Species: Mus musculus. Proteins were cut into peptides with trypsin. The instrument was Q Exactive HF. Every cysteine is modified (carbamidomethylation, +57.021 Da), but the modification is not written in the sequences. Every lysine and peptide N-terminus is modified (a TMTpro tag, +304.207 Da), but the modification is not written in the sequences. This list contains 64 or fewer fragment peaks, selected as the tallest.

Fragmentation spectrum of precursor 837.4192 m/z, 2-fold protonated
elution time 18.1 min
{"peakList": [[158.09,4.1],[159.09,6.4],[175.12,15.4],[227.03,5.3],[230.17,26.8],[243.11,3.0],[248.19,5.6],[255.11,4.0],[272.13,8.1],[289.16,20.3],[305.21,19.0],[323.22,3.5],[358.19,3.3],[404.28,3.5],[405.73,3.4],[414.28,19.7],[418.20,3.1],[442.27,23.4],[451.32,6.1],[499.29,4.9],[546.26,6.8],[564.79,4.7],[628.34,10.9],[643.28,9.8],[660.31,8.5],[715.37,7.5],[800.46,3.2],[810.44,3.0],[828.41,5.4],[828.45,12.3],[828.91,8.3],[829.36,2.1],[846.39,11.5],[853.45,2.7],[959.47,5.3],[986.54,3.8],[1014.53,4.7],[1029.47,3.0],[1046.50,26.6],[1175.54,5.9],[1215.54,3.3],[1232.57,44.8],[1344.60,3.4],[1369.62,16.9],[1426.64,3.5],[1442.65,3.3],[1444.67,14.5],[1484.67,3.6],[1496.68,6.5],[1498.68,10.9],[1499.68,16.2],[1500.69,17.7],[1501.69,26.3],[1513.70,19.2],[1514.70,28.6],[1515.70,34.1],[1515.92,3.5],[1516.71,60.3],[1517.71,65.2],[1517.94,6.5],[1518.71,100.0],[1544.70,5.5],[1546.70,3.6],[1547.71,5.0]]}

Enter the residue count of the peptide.
11 residues long.

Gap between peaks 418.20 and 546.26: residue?
Gap 128.06: glutamine (Q), residue mass 128.06.

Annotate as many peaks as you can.
mz,ion
175.12,y1 +R
289.16,y2 +N
418.20,y3 +E
546.26,y4 +Q
660.31,y5 +N
846.39,y6 +W
959.47,y7 +L
1046.50,y8 +S
1175.54,y9 +E
1232.57,y10 +G
442.27,b1 +H
499.29,b2 +G
628.34,b3 +E
715.37,b4 +S
828.45,b5 +L
1014.53,b6 +W
564.79,b7++ +N
158.09,y1-NH3
272.13,y2-NH3
643.28,y5-NH3
829.36,y6-NH3
1029.47,y8-NH3
1215.54,y10-NH3
810.44,b5-H2O
405.73,b5-H2O++
414.28,a1
800.46,a5
986.54,a6
828.41,parent-H2O++
828.91,parent-NH3++
159.09,immonium W
305.21,whole tag

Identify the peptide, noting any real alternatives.
HGESLWNQENR
Estimated confidence: 99%